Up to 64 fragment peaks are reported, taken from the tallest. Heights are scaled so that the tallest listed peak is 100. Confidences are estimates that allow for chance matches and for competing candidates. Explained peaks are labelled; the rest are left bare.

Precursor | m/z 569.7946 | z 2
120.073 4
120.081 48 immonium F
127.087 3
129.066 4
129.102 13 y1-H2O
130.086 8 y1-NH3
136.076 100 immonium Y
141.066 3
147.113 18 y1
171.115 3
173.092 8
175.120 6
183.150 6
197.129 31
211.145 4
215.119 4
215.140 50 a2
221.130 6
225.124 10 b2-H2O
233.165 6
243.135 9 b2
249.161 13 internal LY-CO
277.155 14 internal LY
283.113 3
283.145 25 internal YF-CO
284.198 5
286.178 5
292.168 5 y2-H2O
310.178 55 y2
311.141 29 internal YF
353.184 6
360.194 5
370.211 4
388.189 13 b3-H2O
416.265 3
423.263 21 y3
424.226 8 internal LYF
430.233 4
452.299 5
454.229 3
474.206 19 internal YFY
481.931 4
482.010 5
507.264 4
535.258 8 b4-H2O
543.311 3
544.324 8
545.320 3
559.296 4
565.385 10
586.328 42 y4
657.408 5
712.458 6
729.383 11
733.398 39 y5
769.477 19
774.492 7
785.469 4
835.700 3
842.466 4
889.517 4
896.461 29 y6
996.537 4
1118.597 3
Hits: {"ELYFYIYK": "high, 99%"}
Formula: C59H79N9O14; Share of listed intensity explained: 71%; Backbone bonds with an ion: 6 of 7; From protein: WD repeat-containing protein 20 (WDR20, Q8TBZ3); Residues: 72-79; Taxon: Homo sapiens; Precursor neutral mass: 1137.575 Da

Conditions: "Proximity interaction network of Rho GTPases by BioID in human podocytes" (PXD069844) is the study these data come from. Sample origin: Homo sapiens. Peptides were produced with trypsin as the protease. MS/MS acquired on Orbitrap Fusion.